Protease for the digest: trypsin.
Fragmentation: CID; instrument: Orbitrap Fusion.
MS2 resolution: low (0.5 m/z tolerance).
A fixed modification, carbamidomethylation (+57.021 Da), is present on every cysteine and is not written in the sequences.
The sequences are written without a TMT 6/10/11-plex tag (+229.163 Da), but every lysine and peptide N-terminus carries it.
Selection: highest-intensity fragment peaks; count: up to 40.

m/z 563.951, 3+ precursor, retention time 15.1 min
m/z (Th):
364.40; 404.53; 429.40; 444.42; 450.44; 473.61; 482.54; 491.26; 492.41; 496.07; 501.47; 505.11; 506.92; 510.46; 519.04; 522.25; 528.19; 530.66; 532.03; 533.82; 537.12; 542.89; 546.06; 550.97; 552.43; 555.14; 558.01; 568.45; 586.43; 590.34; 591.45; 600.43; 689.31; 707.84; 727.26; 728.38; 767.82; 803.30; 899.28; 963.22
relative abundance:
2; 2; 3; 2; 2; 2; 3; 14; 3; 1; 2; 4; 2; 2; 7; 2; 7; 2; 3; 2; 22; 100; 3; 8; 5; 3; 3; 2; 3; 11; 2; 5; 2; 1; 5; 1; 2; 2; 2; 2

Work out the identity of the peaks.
{"y5": 491.26, "y6": 590.34, "b7 2+": 550.97, "y7": 727.26, "b8 2+": 600.43, "y5 iso1": 492.41, "b2": 429.40, "b4": 689.31, "y7 2+": 364.40, "y6 iso1": 591.45, "y7 iso1": 728.38}

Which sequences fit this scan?
AQLM[Oxidation]NCHVSAGTR (near certain, 99%)